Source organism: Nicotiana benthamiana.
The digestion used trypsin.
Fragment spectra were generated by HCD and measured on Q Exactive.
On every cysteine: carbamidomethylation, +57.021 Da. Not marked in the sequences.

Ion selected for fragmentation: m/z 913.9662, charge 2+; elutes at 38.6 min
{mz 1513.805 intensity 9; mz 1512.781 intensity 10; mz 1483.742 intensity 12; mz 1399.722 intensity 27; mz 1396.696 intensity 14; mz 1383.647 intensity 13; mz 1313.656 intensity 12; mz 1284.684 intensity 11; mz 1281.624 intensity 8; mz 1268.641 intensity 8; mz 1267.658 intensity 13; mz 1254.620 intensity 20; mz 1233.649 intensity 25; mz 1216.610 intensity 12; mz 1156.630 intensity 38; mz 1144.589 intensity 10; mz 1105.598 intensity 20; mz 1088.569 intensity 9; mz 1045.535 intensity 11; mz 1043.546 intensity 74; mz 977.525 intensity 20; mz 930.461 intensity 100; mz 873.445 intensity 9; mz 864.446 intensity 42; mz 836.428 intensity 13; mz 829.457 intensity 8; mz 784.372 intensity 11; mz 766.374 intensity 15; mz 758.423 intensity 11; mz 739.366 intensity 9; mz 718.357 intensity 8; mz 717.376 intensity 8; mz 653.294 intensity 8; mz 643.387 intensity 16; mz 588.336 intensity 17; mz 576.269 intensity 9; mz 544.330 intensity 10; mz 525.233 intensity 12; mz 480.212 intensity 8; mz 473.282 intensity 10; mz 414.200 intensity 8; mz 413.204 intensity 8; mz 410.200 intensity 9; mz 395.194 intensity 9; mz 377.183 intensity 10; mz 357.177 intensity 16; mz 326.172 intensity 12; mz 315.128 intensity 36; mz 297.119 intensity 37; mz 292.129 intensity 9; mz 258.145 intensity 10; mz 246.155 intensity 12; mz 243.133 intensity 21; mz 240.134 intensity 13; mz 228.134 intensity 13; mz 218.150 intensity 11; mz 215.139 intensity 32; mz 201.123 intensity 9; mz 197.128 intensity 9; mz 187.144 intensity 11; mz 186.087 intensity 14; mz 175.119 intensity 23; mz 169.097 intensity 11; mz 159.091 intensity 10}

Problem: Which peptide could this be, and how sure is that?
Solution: ELTSYQQIFEGAELAK, 99%

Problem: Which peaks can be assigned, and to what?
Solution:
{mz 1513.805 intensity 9 [?]; mz 1512.781 intensity 10 [?]; mz 1483.742 intensity 12 [y13+]; mz 1399.722 intensity 27 [?]; mz 1396.696 intensity 14 [y12+]; mz 1383.647 intensity 13 [?]; mz 1313.656 intensity 12 [?]; mz 1284.684 intensity 11 [?]; mz 1281.624 intensity 8 [?]; mz 1268.641 intensity 8 [?]; mz 1267.658 intensity 13 [?]; mz 1254.620 intensity 20 [?]; mz 1233.649 intensity 25 [y11+]; mz 1216.610 intensity 12 [y11-NH3+]; mz 1156.630 intensity 38 [?]; mz 1144.589 intensity 10 [?]; mz 1105.598 intensity 20 [y10+]; mz 1088.569 intensity 9 [y10-NH3+]; mz 1045.535 intensity 11 [?]; mz 1043.546 intensity 74 [?]; mz 977.525 intensity 20 [y9+]; mz 930.461 intensity 100 [?]; mz 873.445 intensity 9 [?]; mz 864.446 intensity 42 [y8+]; mz 836.428 intensity 13 [?]; mz 829.457 intensity 8 [?]; mz 784.372 intensity 11 [?]; mz 766.374 intensity 15 [?]; mz 758.423 intensity 11 [?]; mz 739.366 intensity 9 [?]; mz 718.357 intensity 8 [?]; mz 717.376 intensity 8 [y7+]; mz 653.294 intensity 8 [?]; mz 643.387 intensity 16 [?]; mz 588.336 intensity 17 [y6+]; mz 576.269 intensity 9 [b5-H2O+]; mz 544.330 intensity 10 [?]; mz 525.233 intensity 12 [?]; mz 480.212 intensity 8 [int(TSYQ)]; mz 473.282 intensity 10 [?]; mz 414.200 intensity 8 [?]; mz 413.204 intensity 8 [b4-H2O+]; mz 410.200 intensity 9 [?]; mz 395.194 intensity 9 [?]; mz 377.183 intensity 10 [?]; mz 357.177 intensity 16 [?]; mz 326.172 intensity 12 [b3-H2O+]; mz 315.128 intensity 36 [?]; mz 297.119 intensity 37 [?]; mz 292.129 intensity 9 [?]; mz 258.145 intensity 10 [?]; mz 246.155 intensity 12 [?]; mz 243.133 intensity 21 [b2+]; mz 240.134 intensity 13 [?]; mz 228.134 intensity 13 [?]; mz 218.150 intensity 11 [y2+]; mz 215.139 intensity 32 [a2+]; mz 201.123 intensity 9 [y2-NH3+]; mz 197.128 intensity 9 [?]; mz 187.144 intensity 11 [?]; mz 186.087 intensity 14 [?]; mz 175.119 intensity 23 [?]; mz 169.097 intensity 11 [?]; mz 159.091 intensity 10 [?]}